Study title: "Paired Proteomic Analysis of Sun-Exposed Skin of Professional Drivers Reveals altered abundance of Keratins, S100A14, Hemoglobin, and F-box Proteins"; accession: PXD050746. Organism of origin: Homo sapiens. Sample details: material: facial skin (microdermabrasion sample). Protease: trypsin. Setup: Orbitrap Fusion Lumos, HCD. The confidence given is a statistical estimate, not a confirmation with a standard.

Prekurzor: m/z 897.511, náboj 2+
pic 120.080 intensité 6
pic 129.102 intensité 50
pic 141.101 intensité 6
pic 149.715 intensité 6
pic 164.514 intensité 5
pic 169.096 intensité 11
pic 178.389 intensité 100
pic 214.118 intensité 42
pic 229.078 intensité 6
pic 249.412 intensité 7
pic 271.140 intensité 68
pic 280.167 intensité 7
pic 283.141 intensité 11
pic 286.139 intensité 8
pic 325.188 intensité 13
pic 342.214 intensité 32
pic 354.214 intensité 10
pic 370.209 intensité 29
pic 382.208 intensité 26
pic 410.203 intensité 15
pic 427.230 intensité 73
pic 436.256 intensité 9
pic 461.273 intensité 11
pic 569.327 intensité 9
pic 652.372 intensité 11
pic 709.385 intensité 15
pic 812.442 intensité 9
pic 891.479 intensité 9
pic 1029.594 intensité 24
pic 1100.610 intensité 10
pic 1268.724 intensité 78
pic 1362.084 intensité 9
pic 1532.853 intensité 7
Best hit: [Carbamidomethyl]-VGGVGVPAAPSITAVTVNK
Match confidence: 0.40
Other possibilities: none in contention
Observed mass: 1793.007 Da
Labelled peaks:
y13	1268.724
b5	427.230
b3	271.140
a1	129.102
b2	214.118
y3-H2O	342.214
b4	370.209
y10	1029.594
internal GVPA	325.188
internal PA	169.096
y4	461.273
internal PSITAV	569.327
internal PA-CO	141.101